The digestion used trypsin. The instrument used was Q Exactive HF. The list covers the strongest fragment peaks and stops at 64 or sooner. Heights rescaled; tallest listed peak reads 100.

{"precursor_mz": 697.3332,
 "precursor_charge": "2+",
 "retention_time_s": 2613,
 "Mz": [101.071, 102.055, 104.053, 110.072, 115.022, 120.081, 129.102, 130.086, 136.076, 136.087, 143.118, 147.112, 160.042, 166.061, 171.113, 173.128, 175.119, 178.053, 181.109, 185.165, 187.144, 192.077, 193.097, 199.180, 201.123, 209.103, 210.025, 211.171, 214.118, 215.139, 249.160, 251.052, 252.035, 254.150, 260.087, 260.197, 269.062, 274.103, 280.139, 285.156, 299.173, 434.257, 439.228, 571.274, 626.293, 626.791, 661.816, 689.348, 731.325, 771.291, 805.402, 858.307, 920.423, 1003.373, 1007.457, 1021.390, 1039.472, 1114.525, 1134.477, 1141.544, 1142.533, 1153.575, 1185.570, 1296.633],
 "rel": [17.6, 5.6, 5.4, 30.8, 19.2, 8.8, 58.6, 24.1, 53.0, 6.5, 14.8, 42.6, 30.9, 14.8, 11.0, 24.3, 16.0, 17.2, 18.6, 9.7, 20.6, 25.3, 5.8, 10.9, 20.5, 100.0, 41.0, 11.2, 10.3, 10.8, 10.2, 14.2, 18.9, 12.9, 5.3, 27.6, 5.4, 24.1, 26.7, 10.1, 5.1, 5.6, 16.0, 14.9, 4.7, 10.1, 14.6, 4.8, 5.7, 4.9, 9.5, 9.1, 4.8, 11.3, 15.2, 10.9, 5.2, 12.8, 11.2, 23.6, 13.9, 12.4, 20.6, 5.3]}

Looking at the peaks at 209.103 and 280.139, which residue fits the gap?
Spacing 71.036 -> alanine (A), residue mass 71.037.

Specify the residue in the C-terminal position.
K = lysine.

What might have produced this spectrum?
{"AHAC[+57.0215]EMASYIIK": "99%"}

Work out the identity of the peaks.
102.055 E immonium, 104.053 M immonium, 110.072 H immonium, 129.102 y(1)-H2O, 130.086 y(1)-NH3, 136.076 Y immonium, 147.112 y(1), 181.109 a(2), 209.103 b(2), 260.197 y(2), 280.139 b(3), 661.816 y(11) 2+, 771.291 b(7), 1003.373 b(9)-H2O, 1021.390 b(9), 1114.525 y(9), 1134.477 b(10), 1185.570 y(10)

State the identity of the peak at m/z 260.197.
m/z 260.197 corresponds to y(2), i.e. the last 2 residues (IK), charge 1+.

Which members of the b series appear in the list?
b2, b3, b7, b9 and b10.

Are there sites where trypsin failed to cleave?
The peptide contains none.